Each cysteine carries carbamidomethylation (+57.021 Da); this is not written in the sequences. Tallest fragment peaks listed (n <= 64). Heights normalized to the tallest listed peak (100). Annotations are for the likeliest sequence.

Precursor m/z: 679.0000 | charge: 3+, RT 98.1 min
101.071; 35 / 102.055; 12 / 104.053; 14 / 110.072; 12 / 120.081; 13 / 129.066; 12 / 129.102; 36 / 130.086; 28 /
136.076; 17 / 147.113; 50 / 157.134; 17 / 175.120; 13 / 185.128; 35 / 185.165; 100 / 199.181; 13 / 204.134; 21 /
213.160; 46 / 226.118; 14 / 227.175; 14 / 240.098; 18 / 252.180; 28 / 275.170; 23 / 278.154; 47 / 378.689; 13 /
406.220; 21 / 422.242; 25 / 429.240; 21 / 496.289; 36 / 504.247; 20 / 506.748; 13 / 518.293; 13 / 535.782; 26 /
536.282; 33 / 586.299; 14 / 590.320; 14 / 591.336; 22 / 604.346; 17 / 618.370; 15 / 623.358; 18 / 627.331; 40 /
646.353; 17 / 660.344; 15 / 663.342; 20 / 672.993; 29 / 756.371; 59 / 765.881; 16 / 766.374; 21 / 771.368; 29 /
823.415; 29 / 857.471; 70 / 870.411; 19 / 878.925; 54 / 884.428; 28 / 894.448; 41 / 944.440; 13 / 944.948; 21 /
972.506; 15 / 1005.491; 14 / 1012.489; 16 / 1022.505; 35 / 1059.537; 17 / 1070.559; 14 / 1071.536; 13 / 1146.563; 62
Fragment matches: 147.113 [y1], 278.154 [y2], 504.247 [y4], 660.344 [y5], 823.415 [y6], 894.448 [y7], 1022.505 [y8], 496.289 [b4], 627.331 [b5], 756.371 [b6], 378.689 [b6^2], 884.428 [b7], 1012.489 [b8], 506.748 [b8^2], 765.881 [b12^2], 878.925 [b14^2], 944.440 [b15^2], 129.102 [y1-18], 130.086 [y1-17], 1005.491 [y8-17], 175.120 [b3-18^2], 870.411 [b14-17^2], 672.993 [precursor-17^3], 101.071 [immonium Q], 102.055 [immonium E], 104.053 [immonium M], 136.076 [immonium Y], 944.948 [b15^2 M+1]
Sequences that fit:
#1 RPLEMEQQQAYRPEMK picked at isotope +1: 0.90
Modifications: none
Molecular formula: C86H140N26O27S2
Monoisotopic mass: 2032.9823 Da
Matched intensity: 46%
Cleavages seen: 11 of 15
Protein's organism: Homo sapiens

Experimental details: The sample was sourced from Homo sapiens. Sample conditions: material: formalin-fixed paraffin-embedded tumor tissue; clinical group: diffuse large B-cell lymphoma; mixed: patient tumor and super-SILAC cell line standard; extract: tryptic peptides, strong anion exchange fractionation. Proteins were digested with trypsin. The method of fragmentation was HCD.